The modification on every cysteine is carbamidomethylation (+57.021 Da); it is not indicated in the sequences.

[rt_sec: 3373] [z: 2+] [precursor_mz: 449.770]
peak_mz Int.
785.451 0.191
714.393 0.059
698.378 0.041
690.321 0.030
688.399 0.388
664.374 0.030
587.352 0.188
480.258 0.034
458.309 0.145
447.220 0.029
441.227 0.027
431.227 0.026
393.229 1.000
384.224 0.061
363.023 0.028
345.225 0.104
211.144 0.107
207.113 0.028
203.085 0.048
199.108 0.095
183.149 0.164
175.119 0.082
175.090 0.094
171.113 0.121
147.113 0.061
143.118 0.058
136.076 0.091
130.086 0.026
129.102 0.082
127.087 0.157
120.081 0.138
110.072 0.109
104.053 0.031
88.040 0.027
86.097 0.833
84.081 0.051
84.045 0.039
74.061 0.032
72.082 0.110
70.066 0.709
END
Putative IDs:
1. LPTELGLR, almost certain, 99%
Modifications: none
Chemical formula: C40H71N11O12
Matched intensity: 76%
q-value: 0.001
Neutral mass: 897.525 Da
Order not shown by the fragments: G6-L7
Fragment matches: immonium P (70.066) | immonium T (74.061) | immonium E-H2O (84.045) | immonium L/I (86.097) | internal LG-CO (143.118) | internal LG (171.113) | y1 (175.119) | a2 (183.149) | internal PT (199.108) | b2 (211.144) | y3 (345.225) | y7-H2O++ (384.224) | y7++ (393.229) | y4 (458.309) | y5 (587.352) | y6 (688.399) | y7 (785.451)

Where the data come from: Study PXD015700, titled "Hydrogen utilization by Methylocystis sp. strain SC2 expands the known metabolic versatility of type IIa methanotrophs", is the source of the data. Derived from Methylocystis hydrogenophila. Experimental condition: strain: SC2; material: cells. Peptides were generated by digestion with trypsin. Instrument for these spectra: Q Exactive.